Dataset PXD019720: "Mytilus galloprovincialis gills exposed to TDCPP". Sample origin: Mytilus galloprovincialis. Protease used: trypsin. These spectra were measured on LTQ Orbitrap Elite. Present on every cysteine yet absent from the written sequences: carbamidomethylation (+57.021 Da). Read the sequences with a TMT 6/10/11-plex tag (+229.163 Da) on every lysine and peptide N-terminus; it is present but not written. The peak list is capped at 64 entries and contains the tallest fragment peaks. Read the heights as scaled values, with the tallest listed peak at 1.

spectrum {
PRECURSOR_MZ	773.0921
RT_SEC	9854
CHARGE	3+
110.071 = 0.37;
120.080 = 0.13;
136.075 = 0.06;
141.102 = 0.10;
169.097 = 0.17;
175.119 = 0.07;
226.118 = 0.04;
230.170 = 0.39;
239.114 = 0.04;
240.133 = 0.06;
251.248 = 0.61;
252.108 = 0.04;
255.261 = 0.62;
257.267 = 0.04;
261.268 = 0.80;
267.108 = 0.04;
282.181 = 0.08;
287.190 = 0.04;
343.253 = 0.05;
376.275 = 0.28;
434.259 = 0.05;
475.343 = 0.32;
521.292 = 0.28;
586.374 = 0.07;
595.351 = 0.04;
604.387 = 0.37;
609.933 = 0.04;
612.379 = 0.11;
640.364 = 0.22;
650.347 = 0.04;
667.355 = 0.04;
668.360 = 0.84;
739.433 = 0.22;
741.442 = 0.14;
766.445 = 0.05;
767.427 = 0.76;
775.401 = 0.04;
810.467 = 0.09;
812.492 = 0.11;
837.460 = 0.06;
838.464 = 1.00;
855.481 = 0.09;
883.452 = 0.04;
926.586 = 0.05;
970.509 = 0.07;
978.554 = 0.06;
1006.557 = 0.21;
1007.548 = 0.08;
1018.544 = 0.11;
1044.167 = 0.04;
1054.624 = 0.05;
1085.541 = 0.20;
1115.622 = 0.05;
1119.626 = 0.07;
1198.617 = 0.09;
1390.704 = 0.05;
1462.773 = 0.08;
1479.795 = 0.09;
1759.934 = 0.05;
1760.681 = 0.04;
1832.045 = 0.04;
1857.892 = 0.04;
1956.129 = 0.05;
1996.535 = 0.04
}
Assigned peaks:
110.071	H immonium
120.080	F immonium
141.102	int(AP-28)
169.097	int(AP)
230.170	cleaved tag
239.114	int(HE-28)
240.133	int(APA)
252.108	int(NH)
267.108	int(HE)
282.181	int(PAL)
287.190	b1
376.275	y1
434.259	b2
475.343	y2
521.292	b3
586.374	y3-18
604.387	y3
640.364	a4
650.347	b4-18
668.360	b4
739.433	a5
741.442	y4
767.427	b5
810.467	a6
838.464	b6
855.481	y5
970.509	y6
978.554	a8
1006.557	b8
1085.541	y7
1119.626	b9
1198.617	y8
1462.773	b12
1479.795	y11
Peptide candidates:
1. GFSFVAPALLDDNHEVK, 99%
Elemental formula: C101[13C]8H167N23[15N]2O30; Precursor mass error: +1.1 ppm; Share of listed intensity explained: 67%; From protein: Ribosomal protein S6 kinase (MGAL_10B027742, A0A8B6C8G8); Protein positions: 375-391; Species: Mytilus galloprovincialis; Precursor neutral mass: 2316.254 Da; Order taken from the database: P7-A8